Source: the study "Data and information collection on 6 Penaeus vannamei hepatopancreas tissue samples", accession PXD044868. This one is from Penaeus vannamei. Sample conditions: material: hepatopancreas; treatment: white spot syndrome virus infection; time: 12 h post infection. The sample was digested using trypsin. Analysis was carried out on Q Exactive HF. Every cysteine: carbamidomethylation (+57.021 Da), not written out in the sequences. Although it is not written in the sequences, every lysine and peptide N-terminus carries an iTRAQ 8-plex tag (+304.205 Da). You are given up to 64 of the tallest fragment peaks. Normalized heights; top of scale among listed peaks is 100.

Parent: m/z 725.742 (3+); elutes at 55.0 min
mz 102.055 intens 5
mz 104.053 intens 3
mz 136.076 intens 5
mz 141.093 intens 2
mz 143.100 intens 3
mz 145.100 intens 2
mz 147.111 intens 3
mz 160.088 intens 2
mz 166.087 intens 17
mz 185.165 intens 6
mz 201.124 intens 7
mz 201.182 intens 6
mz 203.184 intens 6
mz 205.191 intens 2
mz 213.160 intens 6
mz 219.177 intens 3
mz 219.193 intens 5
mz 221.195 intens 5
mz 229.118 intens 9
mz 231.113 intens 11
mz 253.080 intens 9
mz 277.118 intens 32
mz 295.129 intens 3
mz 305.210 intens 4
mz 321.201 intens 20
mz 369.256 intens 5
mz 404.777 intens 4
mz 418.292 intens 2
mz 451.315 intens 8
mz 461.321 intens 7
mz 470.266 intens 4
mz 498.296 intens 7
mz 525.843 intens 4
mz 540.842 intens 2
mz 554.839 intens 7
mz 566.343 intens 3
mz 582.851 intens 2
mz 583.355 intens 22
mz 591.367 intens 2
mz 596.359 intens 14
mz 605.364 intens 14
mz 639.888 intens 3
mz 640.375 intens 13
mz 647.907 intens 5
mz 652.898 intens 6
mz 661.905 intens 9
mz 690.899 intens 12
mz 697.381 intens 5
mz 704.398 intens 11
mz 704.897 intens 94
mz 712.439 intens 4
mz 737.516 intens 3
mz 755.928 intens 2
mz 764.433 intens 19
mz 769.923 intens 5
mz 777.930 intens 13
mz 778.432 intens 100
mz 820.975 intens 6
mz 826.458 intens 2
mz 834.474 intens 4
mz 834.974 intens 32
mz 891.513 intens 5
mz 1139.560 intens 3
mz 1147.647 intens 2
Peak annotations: 166.087 (y1+) | 295.129 (y2+) | 737.516 (b1+) | 369.256 (b1++) | 404.777 (b2++) | 461.321 (b3++) | 525.843 (b4++) | 583.355 (b5++) | 640.375 (b6++) | 704.897 (b7++) | 778.432 (b8++) | 834.974 (b9++) | 891.513 (b10++) | 277.118 (y2-H2O+) | 769.923 (b8-NH3++) | 826.458 (b9-NH3++) | 185.165 (int LV-CO) | 201.124 (int VE-CO) | 213.160 (int LV) | 229.118 (int VE) | 102.055 (immonium E) | 305.210 (intact tag)
Candidates, best first: {"KAIEDNEFILVEF": "confident"}
Formula: C87[13C]14H159N21[15N]2O29
Share of listed intensity explained: 60%
Bonds covered: 12 of 12
Source protein: Protein disulfide-isomerase (C7M84_022855, A0A423U5I3)
Organism: Penaeus vannamei
Measured neutral mass: 2174.204 Da
Termini: one end was not made by the enzyme